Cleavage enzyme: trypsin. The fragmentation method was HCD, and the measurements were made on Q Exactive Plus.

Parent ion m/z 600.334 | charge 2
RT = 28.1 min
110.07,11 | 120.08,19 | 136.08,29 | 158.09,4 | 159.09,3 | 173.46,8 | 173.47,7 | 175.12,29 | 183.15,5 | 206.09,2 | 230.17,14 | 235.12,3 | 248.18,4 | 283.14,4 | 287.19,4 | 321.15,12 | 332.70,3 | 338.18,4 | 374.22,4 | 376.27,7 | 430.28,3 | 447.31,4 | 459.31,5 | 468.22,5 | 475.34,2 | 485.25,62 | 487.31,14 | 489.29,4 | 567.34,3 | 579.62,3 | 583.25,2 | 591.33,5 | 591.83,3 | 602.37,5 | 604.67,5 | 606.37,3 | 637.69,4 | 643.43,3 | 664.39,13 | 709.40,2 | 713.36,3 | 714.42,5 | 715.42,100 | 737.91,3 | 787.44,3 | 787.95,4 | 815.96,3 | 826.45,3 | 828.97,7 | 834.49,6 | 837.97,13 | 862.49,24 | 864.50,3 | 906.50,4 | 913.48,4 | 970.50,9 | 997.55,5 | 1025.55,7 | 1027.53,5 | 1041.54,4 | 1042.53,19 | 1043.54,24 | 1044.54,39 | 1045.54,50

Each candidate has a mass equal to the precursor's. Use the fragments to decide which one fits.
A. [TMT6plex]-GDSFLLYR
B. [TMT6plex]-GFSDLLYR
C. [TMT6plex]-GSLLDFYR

Answer: C
Looking at matched b and y ions, we get 6 for A, 6 for B and 12 for C.

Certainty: very high, 99%
Identified fragments: 120.08 -> immonium F; 136.08 -> immonium Y; 158.09 -> y1-NH3; 175.12 -> y1; 230.17 -> cleaved tag; 287.19 -> b1; 321.15 -> y2-NH3; 338.18 -> y2; 374.22 -> b2; 459.31 -> a3; 468.22 -> y3-NH3; 485.25 -> y3; 487.31 -> b3; 583.25 -> y4-NH3; 591.33 -> parent-H2O++; 591.83 -> parent-NH3++; 713.36 -> y5; 715.42 -> b5; 826.45 -> y6; 834.49 -> a6; 862.49 -> b6; 913.48 -> y7; 997.55 -> a7; 1025.55 -> b7